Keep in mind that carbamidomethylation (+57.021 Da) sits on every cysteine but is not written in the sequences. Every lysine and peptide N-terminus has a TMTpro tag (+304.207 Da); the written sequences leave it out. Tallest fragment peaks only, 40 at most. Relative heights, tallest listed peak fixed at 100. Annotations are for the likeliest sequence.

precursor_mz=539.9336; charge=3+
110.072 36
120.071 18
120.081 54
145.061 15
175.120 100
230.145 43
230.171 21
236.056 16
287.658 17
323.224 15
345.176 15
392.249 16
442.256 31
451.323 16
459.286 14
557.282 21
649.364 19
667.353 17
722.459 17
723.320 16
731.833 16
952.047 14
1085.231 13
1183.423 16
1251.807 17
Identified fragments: 175.120 is y1 +R, 459.286 is y4 +AGR, 230.145 is y4^2, 287.658 is y5^2 +D, 345.176 is y6^2 +D, 392.249 is b1 +S, 442.256 is y4-NH3, 557.282 is y5-NH3, 120.081 is imm F
Call: SSTSFDDDAGRR
Chance of being right: 99%
Modifications: only the fixed ones; Monoisotopic mass: 1616.7715 Da; Share of listed intensity explained: 52%; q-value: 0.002; Protein: Protein piccolo (Pclo, Q9QYX7); Precursor neutral mass: 1616.779 Da; Stretches of unproven order: S2-D6, A9-R11

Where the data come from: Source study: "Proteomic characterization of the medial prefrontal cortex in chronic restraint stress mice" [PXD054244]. Derived from Mus musculus. Conditions of this sample: material: medial prefrontal cortex. Proteins were digested with trypsin. Spectrometer: Orbitrap Fusion Lumos.